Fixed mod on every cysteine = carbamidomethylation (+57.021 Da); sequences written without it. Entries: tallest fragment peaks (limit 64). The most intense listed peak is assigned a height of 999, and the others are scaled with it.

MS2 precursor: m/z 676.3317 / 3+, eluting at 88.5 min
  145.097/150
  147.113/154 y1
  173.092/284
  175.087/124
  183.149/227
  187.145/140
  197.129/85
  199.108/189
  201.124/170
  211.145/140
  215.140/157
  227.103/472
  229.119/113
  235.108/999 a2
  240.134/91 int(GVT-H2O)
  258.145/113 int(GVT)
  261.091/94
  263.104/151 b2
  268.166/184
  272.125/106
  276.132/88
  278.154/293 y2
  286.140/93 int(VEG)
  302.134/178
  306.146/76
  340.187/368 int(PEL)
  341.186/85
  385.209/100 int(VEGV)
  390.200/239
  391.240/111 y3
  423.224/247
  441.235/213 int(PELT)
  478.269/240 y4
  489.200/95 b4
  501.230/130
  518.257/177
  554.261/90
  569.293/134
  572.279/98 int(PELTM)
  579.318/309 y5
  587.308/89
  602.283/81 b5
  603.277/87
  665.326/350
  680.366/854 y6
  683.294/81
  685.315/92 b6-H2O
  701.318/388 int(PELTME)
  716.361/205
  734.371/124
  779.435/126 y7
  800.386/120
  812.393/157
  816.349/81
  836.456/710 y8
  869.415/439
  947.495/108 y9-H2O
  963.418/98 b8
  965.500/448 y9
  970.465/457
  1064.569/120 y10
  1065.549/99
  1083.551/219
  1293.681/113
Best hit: DFPELTMEVEGVTTSIMK, 0.99
Formula: C88H143N19O31S2
Mass error: +4.6 ppm
Share of listed intensity explained: 49%
Order not shown by the fragments: D1-F2, P3-E4, T6-E8
Likely co-fragmented peptide: ATITAEFPILTGFFQNEK, charge 3, m/z 676.36; its peaks: b2 173.092; y3 390.200; y4 518.257; b6 587.308; y5 665.326; b7 734.371; y6 812.393; y7 869.415; y8 970.465; y9 1083.551; y11 1293.681

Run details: Cleaved with trypsin. The peptide ions were fragmented by HCD.